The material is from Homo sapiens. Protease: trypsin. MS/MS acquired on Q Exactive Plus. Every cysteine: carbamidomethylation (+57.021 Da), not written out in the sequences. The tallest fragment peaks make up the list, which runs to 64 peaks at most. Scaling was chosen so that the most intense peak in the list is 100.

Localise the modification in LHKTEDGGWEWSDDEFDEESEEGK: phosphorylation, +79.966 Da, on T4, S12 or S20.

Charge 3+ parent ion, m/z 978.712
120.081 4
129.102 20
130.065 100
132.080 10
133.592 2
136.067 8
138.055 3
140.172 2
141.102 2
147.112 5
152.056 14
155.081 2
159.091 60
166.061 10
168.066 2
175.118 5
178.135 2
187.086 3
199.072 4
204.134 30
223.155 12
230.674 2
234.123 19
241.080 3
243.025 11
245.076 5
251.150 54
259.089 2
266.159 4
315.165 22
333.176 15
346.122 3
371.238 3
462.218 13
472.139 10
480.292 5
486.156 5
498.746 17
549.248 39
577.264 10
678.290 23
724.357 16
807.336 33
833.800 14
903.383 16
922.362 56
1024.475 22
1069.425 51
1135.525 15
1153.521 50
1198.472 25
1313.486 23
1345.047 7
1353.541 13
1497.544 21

The position is S12, as in LHKTEDGGWEWS[+79.9663]DDEFDEESEEGK. There is a fit between b6 at 724.357, b9 at 1024.475 and b10 at 1153.521 and S12, and none between b6 at 724.357, b9 at 1024.475 and b10 at 1153.521 and T4. Localization to S12 is in line with y5 at 549.248, y8 at 922.362 and y9 at 1069.425; localization to S20 is not.

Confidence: 0.99
Assignments:
120.081: imm(F)
129.102: y1-H2O
147.112: y1
159.091: imm(W)
204.134: y2
223.155: a2
241.080: EE-H2O internal
245.076: ED internal
251.150: b2
259.089: EE internal
266.159: HK internal
315.165: y3-H2O
333.176: y3
346.122: TED internal
462.218: y4
480.292: b4
549.248: y5
577.264: b10++
678.290: y6
724.357: b6
807.336: y7
922.362: y8
1024.475: b9
1069.425: y9
1135.525: b10-H2O
1153.521: b10
1198.472: y10
1313.486: y11
1497.544: y13-H3PO4